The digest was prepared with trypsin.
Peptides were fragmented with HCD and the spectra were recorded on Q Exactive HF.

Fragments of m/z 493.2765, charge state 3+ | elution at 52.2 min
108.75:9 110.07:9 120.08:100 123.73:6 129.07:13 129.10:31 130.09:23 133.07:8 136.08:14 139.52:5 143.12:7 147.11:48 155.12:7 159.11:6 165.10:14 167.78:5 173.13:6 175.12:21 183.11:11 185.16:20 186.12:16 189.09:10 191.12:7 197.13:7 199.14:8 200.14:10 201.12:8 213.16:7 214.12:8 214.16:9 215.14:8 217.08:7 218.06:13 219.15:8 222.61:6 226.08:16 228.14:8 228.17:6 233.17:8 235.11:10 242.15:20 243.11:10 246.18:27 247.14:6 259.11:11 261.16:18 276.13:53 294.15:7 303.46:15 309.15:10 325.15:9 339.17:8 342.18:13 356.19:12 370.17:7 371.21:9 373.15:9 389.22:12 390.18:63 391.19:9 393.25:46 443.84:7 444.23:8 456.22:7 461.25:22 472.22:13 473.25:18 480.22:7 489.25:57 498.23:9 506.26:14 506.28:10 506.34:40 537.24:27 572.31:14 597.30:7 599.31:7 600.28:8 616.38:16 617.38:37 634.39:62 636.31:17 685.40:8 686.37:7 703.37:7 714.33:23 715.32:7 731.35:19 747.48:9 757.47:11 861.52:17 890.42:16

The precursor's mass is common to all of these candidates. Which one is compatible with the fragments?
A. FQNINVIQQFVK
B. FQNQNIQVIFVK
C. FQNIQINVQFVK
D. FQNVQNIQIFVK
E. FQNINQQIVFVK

Option D: FQNVQNIQIFVK. Matched b and y ions by option: 8 for A, 7 for B, 7 for C, 12 for D and 7 for E.

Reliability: 0.99
Annotated peaks: 120.08 = immonium F, 390.18 = b3, 634.39 = y5, 489.25 = b4, 276.13 = b2, 147.11 = y1, 393.25 = y3, 506.34 = y4, 129.10 = y1-H2O, 246.18 = y2, 714.33 = b6-NH3, 130.09 = y1-NH3, 461.25 = a4, 242.15 = internal IQ, 731.35 = b6, 261.16 = internal IF, 861.52 = y7, 186.12 = internal NV-CO, 472.22 = b4-NH3, 342.18 = internal QNV, 356.19 = internal QNI, 389.22 = internal QIF, 259.11 = b2-NH3, 243.11 = internal QN, 200.14 = internal VQ-CO, 373.15 = b3-NH3, 214.16 = internal IQ-CO, 747.48 = y6, 233.17 = internal IF-CO, 228.14 = internal VQ, 600.28 = b5-NH3, 214.12 = internal NV, 197.13 = y3 2+, 228.17 = y2-H2O